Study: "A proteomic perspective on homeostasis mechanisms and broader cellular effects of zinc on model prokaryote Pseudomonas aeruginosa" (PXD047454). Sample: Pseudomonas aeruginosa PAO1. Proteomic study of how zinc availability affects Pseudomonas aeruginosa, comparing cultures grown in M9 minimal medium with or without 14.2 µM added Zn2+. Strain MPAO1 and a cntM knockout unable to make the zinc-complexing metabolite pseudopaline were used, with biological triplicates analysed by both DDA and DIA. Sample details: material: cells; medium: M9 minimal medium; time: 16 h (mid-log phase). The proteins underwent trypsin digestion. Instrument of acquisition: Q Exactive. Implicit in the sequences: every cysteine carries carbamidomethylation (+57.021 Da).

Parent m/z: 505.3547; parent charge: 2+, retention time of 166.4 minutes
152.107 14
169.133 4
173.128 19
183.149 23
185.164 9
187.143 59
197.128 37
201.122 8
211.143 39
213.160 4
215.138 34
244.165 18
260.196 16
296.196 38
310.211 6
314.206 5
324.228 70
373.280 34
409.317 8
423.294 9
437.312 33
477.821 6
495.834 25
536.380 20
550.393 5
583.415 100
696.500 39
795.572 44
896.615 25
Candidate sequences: {"LTVLPILLK": "99%"}
Chemical formula: C50H92N10O11
Calculated mass: 1008.6947 Da
Precursor error: +0.1 ppm
Intensity explained: 87%
Cleavages seen: 6 of 8
Protein's organism: Pseudomonas aeruginosa
Measured neutral mass: 1008.695 Da
Order not fixed by the main ion series: P5-I6, L8-K9
Assignments: 173.128 (internal TV-CO), 183.149 (internal LP-CO), 185.164 (internal VL-CO), 187.143 (a(2)), 197.128 (b(2)-H2O), 201.122 (internal TV), 211.143 (internal LP), 213.160 (internal VL), 215.138 (b(2)), 260.196 (y(2)), 296.196 (b(3)-H2O), 310.211 (internal VLP), 314.206 (b(3)), 324.228 (internal LPI), 373.280 (y(3)), 423.294 (internal VLPI), 437.312 (internal LPIL), 583.415 (y(5)), 696.500 (y(6)), 795.572 (y(7)), 896.615 (y(8))